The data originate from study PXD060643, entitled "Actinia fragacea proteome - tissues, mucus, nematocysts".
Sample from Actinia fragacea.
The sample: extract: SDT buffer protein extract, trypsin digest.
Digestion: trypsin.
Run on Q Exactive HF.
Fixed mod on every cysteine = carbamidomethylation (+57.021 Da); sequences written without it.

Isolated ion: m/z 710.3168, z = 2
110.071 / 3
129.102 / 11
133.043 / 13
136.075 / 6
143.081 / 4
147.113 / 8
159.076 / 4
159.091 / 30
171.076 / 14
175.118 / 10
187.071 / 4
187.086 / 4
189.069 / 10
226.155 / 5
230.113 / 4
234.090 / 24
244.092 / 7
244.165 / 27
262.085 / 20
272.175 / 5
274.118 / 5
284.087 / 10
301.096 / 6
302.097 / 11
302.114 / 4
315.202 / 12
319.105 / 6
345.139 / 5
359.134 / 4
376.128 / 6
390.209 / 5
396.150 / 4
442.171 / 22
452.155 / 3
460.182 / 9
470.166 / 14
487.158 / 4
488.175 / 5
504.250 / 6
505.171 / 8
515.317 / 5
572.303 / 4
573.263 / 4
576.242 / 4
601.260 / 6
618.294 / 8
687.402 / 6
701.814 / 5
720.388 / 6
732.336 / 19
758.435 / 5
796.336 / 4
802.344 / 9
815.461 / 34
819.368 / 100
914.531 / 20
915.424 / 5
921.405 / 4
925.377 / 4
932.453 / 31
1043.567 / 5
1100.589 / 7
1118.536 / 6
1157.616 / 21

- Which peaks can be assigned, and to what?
  y1 175.118
y3 390.209
y4 504.250
y5 618.294
y6 732.336
y7 819.368
y8 932.453
y9 1118.536
b2 187.071
b3 302.097
b4 488.175
b5 601.260
y8-NH3 915.424
b3-H2O 284.087
b4-H2O 470.166
a2 159.076
a4 460.182
a5 573.263
int DW-CO 274.118
int DW 302.114
int GDW 359.134
Imm-W 159.091

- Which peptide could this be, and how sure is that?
  1. EGDWLSNNNSQR [very high, 99%]

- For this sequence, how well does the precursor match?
  The error is +1.1 ppm, given a calculated m/z of 710.3160.

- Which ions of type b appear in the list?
  b2, b3, b4 and b5.

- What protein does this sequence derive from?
  Death-associated protein kinase 3-like (LOC116288077, A0A6P8H5A6, Actinia tenebrosa), residues 273 to 284.